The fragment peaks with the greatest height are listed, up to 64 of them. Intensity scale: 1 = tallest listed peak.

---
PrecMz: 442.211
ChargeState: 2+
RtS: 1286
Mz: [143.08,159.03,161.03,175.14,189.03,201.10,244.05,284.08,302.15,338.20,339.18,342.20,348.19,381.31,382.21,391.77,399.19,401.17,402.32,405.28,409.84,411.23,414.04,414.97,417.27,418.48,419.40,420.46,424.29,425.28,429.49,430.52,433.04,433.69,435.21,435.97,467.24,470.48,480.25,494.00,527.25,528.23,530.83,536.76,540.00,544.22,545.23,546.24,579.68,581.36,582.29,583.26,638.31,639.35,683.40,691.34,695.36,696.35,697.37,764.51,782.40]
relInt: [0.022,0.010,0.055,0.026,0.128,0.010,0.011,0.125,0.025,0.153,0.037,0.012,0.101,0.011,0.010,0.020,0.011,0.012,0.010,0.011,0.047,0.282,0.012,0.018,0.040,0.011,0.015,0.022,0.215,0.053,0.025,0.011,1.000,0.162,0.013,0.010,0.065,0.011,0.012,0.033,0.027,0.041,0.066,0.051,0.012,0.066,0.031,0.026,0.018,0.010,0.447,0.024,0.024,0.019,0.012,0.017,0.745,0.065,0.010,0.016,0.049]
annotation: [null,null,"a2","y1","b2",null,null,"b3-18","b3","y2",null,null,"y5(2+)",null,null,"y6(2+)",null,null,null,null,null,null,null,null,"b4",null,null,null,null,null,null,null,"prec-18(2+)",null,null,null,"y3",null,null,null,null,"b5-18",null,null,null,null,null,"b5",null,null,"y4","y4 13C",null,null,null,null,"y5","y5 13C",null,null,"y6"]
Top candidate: TSIDEYR
Chance of being right: 99%
Modified residues: none | Molecular formula: C37H58N10O15 | Calculated mass: 882.4083 Da | Bonds covered: 6 of 6 | Observed mass: 882.407 Da

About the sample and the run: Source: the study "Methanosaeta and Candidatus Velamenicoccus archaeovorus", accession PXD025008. Sample details: run type: fraction series; organism: Methanosaeta and Candidatus Velamenicoccus archaeovorus (enrichment culture); material: cells; medium: methanogenic medium with limonene as carbon source; extract: 10 000 S pellet (10kS cells); fraction: gel slice 02. Protease: trypsin. Mass spectrometer LTQ Orbitrap Velos, fragmentation CID. Low-resolution MS/MS; allow 0.5 m/z on fragment masses.